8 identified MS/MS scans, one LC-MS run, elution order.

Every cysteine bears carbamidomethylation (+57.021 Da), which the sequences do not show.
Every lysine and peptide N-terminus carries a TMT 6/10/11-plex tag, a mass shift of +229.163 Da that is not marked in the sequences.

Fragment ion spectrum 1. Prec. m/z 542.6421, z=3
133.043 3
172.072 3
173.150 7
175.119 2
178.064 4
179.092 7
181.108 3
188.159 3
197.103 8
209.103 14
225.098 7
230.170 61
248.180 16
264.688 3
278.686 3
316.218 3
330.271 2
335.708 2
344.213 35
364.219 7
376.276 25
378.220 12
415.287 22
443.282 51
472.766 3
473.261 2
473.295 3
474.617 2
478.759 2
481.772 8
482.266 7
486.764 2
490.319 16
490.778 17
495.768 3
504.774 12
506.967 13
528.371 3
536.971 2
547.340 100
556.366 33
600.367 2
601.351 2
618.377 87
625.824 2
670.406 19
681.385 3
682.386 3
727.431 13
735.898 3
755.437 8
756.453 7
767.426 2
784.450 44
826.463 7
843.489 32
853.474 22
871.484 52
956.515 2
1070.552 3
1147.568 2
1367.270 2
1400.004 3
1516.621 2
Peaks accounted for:
376.276 → y1 +K
490.319 → y2 +N
547.340 → y3 +G
618.377 → y4 +A
755.437 → y5 +H
378.220 → y5^2
956.515 → y8 +GGS
478.759 → y8^2
1070.552 → y9 +N
344.213 → b1 +N
443.282 → b2 +V
556.366 → b3 +I
670.406 → b4 +N
727.431 → b5 +G
784.450 → b6 +G
871.484 → b7 +S
504.774 → b8^2 +H
625.824 → b11^2 +AGN
473.295 → y2-NH3
600.367 → y4-H2O
601.351 → y4-NH3
767.426 → b6-NH3
853.474 → b7-H2O
495.768 → b8-H2O^2
316.218 → a1
415.287 → a2
528.371 → a3
756.453 → a6
843.489 → a7
536.971 → parent-NH3^3
172.072 → int. NG
181.108 → int. HA-CO
197.103 → int. SH-CO
209.103 → int. HA
225.098 → int. SH
230.170 → tag ion
Best candidate: NVINGGSHAGNK
Est. probability: 99%
Modifications: only the fixed ones; Neutral mass: 1624.904 Da

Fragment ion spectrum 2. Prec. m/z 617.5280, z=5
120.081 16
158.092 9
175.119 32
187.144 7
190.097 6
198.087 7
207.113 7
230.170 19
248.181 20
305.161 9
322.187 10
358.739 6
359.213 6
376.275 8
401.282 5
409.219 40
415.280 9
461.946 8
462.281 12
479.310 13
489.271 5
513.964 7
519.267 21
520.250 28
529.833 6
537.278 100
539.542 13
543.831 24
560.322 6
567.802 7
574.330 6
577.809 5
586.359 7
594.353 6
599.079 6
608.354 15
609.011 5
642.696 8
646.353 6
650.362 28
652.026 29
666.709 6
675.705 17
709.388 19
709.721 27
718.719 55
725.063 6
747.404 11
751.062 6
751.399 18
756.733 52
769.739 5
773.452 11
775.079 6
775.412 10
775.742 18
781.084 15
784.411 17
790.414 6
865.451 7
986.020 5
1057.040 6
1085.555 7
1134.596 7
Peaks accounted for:
175.119 → y1 +R
322.187 → y2 +F
409.219 → y3 +S
537.278 → y4 +Q
650.362 → y5 +L
865.451 → y7 +NT
359.213 → b1 +E
358.739 → b2^2 +K
415.280 → b3^2 +L
479.310 → b4^2 +Q
543.831 → b5^2 +E
608.354 → b6^2 +E
158.092 → y1-NH3
305.161 → y2-NH3
519.267 → y4-H2O
520.250 → y4-NH3
120.081 → F immonium
230.170 → tag ion
Best candidate: EKLQEEM[+15.9949]LQREEAENTLQSFR via the M+1 peak
Est. probability: 90%
Modifications: oxidation on M7; Protein: Vimentin (VIM, P08670); Species: Homo sapiens; Neutral mass: 3082.604 Da (M+1 peak)

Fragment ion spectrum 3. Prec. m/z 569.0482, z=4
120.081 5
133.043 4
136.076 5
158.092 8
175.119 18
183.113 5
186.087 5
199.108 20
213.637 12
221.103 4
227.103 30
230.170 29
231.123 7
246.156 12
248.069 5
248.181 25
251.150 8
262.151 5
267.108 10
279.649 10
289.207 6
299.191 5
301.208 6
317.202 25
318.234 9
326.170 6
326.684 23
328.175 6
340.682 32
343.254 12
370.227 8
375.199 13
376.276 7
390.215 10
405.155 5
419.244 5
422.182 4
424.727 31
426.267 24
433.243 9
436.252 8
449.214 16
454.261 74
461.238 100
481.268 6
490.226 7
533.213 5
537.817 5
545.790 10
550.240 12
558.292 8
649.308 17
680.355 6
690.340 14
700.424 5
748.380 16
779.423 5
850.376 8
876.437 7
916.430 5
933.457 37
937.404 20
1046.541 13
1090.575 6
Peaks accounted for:
175.119 → y1 +R
262.151 → y2 +S
422.182 → y3 +C
550.240 → y4 +Q
649.308 → y5 +V
748.380 → y6 +V
876.437 → y7 +Q
933.457 → y8 +G
1046.541 → y9 +L
317.202 → b1 +S
454.261 → b2 +H
680.355 → b4 +PE
340.682 → b4^2
779.423 → b5 +V
390.215 → b5^2
424.727 → b6^2 +S[-18.0106]
481.268 → b7^2 +I
1090.575 → b8 +E
545.790 → b8^2
158.092 → y1-NH3
405.155 → y3-NH3
533.213 → y4-NH3
267.108 → y4-NH3^2
916.430 → y8-NH3
436.252 → b2-H2O
289.207 → a1
426.267 → a2
183.113 → int. S[-18.0106]I
186.087 → int. GQ
199.108 → int. PE-CO
227.103 → int. PE
248.069 → int. CS
251.150 → int. HL
326.170 → int. PEV
449.214 → int. S[-18.0106]IEH
133.043 → C(cam) immonium
230.170 → tag ion
Best candidate: SHPEVS[-18.0106]IEHLGQVVQCSR
Est. probability: 90%
Modifications: dehydration on S6; Protein: Mucin-5AC (MUC5AC, P98088); Species: Homo sapiens; Neutral mass: 2272.164 Da

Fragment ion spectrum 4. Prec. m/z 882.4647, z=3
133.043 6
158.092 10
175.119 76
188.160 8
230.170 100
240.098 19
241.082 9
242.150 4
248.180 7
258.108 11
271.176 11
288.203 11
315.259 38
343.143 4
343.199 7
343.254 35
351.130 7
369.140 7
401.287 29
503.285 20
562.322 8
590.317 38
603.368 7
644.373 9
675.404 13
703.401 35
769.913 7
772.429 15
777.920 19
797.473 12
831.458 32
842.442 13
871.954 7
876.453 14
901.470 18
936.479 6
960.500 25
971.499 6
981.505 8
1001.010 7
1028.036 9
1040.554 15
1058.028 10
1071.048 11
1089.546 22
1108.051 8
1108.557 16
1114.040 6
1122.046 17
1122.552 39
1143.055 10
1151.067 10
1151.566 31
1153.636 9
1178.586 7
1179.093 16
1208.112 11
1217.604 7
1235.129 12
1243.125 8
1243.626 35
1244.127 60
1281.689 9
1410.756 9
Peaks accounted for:
175.119 → y1 +R
288.203 → y2 +I
401.287 → y3 +L
644.373 → y5 +NE
772.429 → y6 +Q
901.470 → y7 +E
777.920 → y12^2
842.442 → y13^2 +E
1071.048 → y17^2
1151.067 → y18^2 +C
343.254 → b1 +I
503.285 → b2 +C
590.317 → b3 +S
703.401 → b4 +L
831.458 → b5 +Q
960.500 → b6 +E
1089.546 → b7 +E
1217.604 → b8 +Q
871.954 → b12^2
936.479 → b13^2 +E
1122.046 → b16^2 +QNE
1178.586 → b17^2 +L
1235.129 → b18^2 +I
158.092 → y1-NH3
271.176 → y2-NH3
1040.554 → y8-NH3
1153.636 → y9-NH3
1281.689 → y10-NH3
315.259 → a1
562.322 → a3
675.404 → a4
240.098 → int. QE-H2O
242.150 → int. LQ
258.108 → int. QE
133.043 → C(cam) immonium
230.170 → tag ion
1122.552 → b16^2 isotope
1151.566 → y18^2 isotope
1179.093 → b17^2 isotope
Best candidate: ICSLQEEQQQLREQNELIR via the M+2 peak
Est. probability: 99%
Modifications: only the fixed ones; Protein: RUN and FYVE domain-containing protein 1 (RUFY1, Q96T51); Species: Homo sapiens; Neutral mass: 2644.372 Da (M+2 peak)

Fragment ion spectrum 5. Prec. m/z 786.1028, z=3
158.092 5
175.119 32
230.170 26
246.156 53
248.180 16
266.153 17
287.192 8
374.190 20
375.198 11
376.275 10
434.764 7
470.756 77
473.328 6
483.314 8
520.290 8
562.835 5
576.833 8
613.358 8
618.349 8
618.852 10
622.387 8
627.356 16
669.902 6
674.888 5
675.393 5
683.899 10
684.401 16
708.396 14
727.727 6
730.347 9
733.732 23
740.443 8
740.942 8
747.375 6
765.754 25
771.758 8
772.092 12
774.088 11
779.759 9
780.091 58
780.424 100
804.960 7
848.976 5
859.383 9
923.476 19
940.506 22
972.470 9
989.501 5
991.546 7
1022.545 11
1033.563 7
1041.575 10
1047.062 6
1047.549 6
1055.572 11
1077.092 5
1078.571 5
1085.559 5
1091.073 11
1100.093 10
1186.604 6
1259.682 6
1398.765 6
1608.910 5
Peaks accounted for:
175.119 → y1 +R
246.156 → y2 +A
375.198 → y3 +E
266.153 → y4^2 +R
747.375 → y6 +SE
374.190 → y6^2
989.501 → y8 +LE
708.396 → y12^2
287.192 → b1 +G
483.314 → b3 +PV
940.506 → b7
470.756 → b7^2
520.290 → b8^2 +V
576.833 → b9^2 +L
627.356 → b10^2 +T
683.899 → b11^2 +L
740.443 → b12^2 +L
1608.910 → b13 +E
804.960 → b13^2
1055.572 → b17^2
158.092 → y1-NH3
730.347 → y6-NH3
859.383 → y7-NH3
972.470 → y8-NH3
1085.559 → y9-NH3
1186.604 → y10-NH3
1398.765 → y12-NH3
622.387 → b4-NH3
923.476 → b7-NH3
1022.545 → b8-NH3
618.349 → b10-H2O^2
674.888 → b11-H2O^2
1047.062 → b17-NH3^2
779.759 → parent-H2O^3
780.091 → parent-NH3^3
230.170 → tag ion
618.852 → b10-H2O^2 isotope
675.393 → b11-H2O^2 isotope
684.401 → b11^2 isotope
740.942 → b12^2 isotope
780.424 → parent-NH3^3 isotope
Best candidate: GPVREGDVLTLLESEREAR via the M+1 peak
Est. probability: 99%
Modifications: only the fixed ones; Protein: Small ribosomal subunit protein eS28 (RPS28, P62857); Species: Homo sapiens; Neutral mass: 2355.287 Da (M+1 peak)

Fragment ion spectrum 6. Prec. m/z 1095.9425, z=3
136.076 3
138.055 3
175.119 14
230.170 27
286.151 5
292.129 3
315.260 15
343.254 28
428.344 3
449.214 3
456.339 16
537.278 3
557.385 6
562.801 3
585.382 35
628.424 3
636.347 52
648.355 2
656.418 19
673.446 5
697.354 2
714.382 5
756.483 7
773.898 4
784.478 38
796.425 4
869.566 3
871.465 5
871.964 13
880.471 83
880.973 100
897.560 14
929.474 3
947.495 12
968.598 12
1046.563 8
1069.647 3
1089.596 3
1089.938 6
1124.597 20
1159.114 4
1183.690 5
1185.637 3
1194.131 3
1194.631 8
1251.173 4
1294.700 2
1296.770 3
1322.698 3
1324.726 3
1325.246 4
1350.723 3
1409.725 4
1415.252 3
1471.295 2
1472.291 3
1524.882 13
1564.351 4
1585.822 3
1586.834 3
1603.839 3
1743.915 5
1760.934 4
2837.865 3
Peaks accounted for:
175.119 → y1 +R
537.278 → y4 +AYQ
636.347 → y5 +V
947.495 → y8 +PVD
1046.563 → y9 +V
880.471 → y15^2
1194.131 → y22^2
1471.295 → y27^2
343.254 → b1 +L
456.339 → b2 +L
585.382 → b3 +E
656.418 → b4 +A
784.478 → b5 +Q
897.560 → b6 +I
968.598 → b7 +A
1069.647 → b8 +T
1183.690 → b10 +GG
1296.770 → b11 +I
1524.882 → b13 +ID
286.151 → y2-NH3
449.214 → y3-NH3
1185.637 → y10-NH3
1322.698 → y11-NH3
1409.725 → y12-NH3
773.898 → y13-NH3^2
871.465 → y15-H2O^2
871.964 → y15-NH3^2
315.260 → a1
428.344 → a2
557.385 → a3
628.424 → a4
756.483 → a5
869.566 → a6
1089.596 → parent-NH3^3
292.129 → int. YQ
714.382 → int. PVHSHR
136.076 → Y immonium
230.170 → tag ion
880.973 → y15^2 isotope
1089.938 → parent-NH3^3 isotope
1194.631 → y22^2 isotope
Best candidate: LLEAQIATGGIIDPVHSHRVPVDVAYQR via the M+2 peak
Est. probability: 99%
Modifications: only the fixed ones; Protein: Plectin (PLEC, Q15149); Species: Homo sapiens; Neutral mass: 3284.806 Da (M+2 peak)

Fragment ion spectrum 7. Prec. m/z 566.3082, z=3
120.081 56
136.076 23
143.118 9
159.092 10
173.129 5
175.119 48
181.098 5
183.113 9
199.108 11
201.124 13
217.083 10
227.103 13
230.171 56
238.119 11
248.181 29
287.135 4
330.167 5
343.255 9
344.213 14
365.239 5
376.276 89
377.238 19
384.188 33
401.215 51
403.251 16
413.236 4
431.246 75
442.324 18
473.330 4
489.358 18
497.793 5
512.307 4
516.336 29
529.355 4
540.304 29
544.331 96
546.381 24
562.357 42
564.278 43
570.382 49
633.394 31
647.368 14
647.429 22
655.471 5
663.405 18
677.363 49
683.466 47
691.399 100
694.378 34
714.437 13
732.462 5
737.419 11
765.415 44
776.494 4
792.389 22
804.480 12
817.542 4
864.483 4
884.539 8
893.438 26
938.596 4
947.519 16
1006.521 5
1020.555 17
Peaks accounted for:
175.119 → y1 +R
401.215 → y3 +PE
564.278 → y4 +Y
677.363 → y5 +L
792.389 → y6 +D
893.438 → y7 +T
1006.521 → y8 +L
344.213 → b1 +N
431.246 → b2 +S
544.331 → b3 +L
691.399 → b4 +F
804.480 → b5 +L
1020.555 → b7 +TD
287.135 → y2-NH3
384.188 → y3-NH3
413.236 → b2-H2O
403.251 → a2
516.336 → a3
663.405 → a4
173.129 → int. SL-CO
183.113 → int. SL-H2O
199.108 → int. PE-CO
201.124 → int. SL
217.083 → int. TD
227.103 → int. PE
330.167 → int. LTD
120.081 → F immonium
136.076 → Y immonium
230.171 → tag ion
Best candidate: NSLFLTDLYPER
Est. probability: 99%
Modifications: only the fixed ones; Protein: Septin-2 (SEPTIN2, Q15019); Species: Homo sapiens; Neutral mass: 1695.903 Da

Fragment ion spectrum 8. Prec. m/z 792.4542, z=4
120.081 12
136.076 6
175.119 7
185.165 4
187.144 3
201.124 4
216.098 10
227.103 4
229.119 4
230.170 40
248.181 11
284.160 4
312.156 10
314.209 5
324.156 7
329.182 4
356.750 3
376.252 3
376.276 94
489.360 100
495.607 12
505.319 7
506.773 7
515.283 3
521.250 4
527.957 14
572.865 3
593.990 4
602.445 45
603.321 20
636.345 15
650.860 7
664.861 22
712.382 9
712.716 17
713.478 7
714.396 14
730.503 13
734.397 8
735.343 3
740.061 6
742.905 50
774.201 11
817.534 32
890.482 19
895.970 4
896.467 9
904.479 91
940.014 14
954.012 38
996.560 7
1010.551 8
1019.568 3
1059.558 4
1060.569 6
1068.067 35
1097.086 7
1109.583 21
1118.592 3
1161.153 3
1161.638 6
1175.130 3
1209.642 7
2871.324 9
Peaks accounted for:
376.276 → y1 +K
489.360 → y2 +L
602.445 → y3 +L
730.503 → y4 +Q
817.534 → y5 +S
515.283 → b7^2
664.861 → b10^2 +GLE
714.396 → b11^2 +V
742.905 → b12^2 +G
495.607 → b12^3
527.957 → b13^3 +P
904.479 → b15^2 +PE
603.321 → b15^3
954.012 → b16^2 +V
636.345 → b16^3
1010.551 → b17^2 +L
1068.067 → b18^2 +D
712.382 → b18^3
1118.592 → b19^2 +T
1175.130 → b20^2 +L
713.478 → y4-NH3
506.773 → b7-NH3^2
734.397 → b12-NH3^2
895.970 → b15-NH3^2
1059.558 → b18-NH3^2
1109.583 → b19-H2O^2
1209.642 → b21-H2O^2
201.124 → int. LS
216.098 → int. SQ
227.103 → int. PE
229.119 → int. EV
324.156 → int. PPE
329.182 → int. LSQ
230.170 → tag ion
712.716 → b18^3 isotope
896.467 → b15-NH3^2 isotope
Best candidate: RATGREEGLEVGPPEVLDTLSQLLK via the M+1 peak
Est. probability: 99%
Modifications: only the fixed ones; Protein: Unconventional myosin-IXb (MYO9B, Q13459); Species: Homo sapiens; Neutral mass: 3165.788 Da (M+1 peak)

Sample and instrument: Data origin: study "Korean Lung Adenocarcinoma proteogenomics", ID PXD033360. The sample was taken from Homo sapiens. Sample conditions: material: lung tissue; clinical group: never-smoker lung adenocarcinoma without EGFR or ALK alteration; extract: tryptic peptides, high-pH reversed-phase fraction, global proteome; fraction: 5. The enzyme used for digestion was trypsin. The instrument was Q Exactive, and the fragmentation method was HCD.